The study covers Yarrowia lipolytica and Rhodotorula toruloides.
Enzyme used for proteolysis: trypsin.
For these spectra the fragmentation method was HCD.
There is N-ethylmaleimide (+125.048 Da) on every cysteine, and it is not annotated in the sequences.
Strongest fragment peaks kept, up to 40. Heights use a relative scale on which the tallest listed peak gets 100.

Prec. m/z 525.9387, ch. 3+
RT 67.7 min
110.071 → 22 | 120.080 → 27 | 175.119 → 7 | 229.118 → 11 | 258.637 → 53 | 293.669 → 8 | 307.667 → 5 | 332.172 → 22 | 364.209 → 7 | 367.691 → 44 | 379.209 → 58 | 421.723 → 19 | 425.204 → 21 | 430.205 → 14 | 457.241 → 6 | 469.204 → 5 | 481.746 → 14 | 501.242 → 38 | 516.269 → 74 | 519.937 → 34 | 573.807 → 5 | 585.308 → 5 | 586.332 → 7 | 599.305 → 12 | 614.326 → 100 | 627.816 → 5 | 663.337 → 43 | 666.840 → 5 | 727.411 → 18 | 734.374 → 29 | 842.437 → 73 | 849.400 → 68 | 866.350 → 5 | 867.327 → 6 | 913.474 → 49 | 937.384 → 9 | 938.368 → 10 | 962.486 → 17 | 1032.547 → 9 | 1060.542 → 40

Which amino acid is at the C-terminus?
Arginine, symbol R.

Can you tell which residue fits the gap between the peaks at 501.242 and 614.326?
Spacing 113.084 -> leucine or isoleucine (L/I), residue mass 113.084.

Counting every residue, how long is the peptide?
The peptide has 14 residues.

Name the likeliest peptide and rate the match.
SRADALLDAFHGFR
Confidence: very high, 99%

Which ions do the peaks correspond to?
614.326 -> b6+, 516.269 -> y4+, 842.437 -> b8+, 849.400 -> y7+, 379.209 -> y3+, 258.637 -> y4++, 913.474 -> b9+, 367.691 -> y6++, 663.337 -> y5+, 1060.542 -> b10+, 501.242 -> b5+, 519.937 -> p-H2O+++, 734.374 -> y6+, 120.080 -> immonium F, 110.071 -> immonium H, 332.172 -> y5++, 425.204 -> y7++, 421.723 -> b8++, 727.411 -> b7+, 962.486 -> y8+, 481.746 -> y8++, 430.205 -> b4+, 599.305 -> b11++, 229.118 -> int. LD, 1032.547 -> a10+, 364.209 -> b7++, 175.119 -> y1+, 586.332 -> a6+, 457.241 -> b9++, 666.840 -> y12++, 573.807 -> y10++, 307.667 -> b6++, 627.816 -> b12++